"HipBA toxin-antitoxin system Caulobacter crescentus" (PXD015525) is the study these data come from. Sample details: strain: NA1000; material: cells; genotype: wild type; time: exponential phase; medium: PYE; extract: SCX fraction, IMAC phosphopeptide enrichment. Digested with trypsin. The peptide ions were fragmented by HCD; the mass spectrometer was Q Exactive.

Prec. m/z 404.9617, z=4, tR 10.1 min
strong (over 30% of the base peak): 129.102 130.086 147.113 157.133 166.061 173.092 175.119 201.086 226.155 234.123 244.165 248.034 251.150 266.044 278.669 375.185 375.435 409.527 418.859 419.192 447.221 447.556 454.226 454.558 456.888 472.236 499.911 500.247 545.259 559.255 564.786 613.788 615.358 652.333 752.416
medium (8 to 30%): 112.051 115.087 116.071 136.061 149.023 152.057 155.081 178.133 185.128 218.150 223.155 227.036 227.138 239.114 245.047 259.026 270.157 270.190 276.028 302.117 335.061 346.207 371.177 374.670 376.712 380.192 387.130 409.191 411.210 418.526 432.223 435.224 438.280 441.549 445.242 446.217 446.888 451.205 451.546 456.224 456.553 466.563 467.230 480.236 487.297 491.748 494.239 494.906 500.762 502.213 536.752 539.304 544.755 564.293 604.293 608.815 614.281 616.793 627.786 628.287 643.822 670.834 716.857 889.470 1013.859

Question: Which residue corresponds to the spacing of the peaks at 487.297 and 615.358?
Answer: The gap is 128.061, which matches glutamine (Q), residue mass 128.059.

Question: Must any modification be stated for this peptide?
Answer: Nope.

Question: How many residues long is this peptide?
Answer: A total of 14 residues.

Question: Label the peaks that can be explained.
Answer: [(175.119, "y1 +R"), (487.297, "y4 +AQL"), (615.358, "y5 +Q"), (752.416, "y6 +H"), (376.712, "y6++"), (889.470, "y7 +H"), (445.242, "y7++"), (608.815, "y10++ +AQQ"), (652.333, "y11++ +S"), (435.224, "y11+++"), (716.857, "y12++ +E"), (185.128, "b2 +LA"), (472.236, "b5 +ESA"), (270.190, "y2-H2O"), (500.762, "y8-NH3++"), (564.786, "y9-NH3++"), (643.822, "y11-NH3++"), (454.226, "b5-H2O"), (157.133, "a2")]

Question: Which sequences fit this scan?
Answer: LAESAQQHHQAQLR
Assignment confidence: high
Runners-up: none in contention

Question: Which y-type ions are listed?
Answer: y1, y4, y5, y6, y7, y10, y11 and y12.

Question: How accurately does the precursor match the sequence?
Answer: The deviation from the calculated m/z of 404.9618 is -0.1 ppm.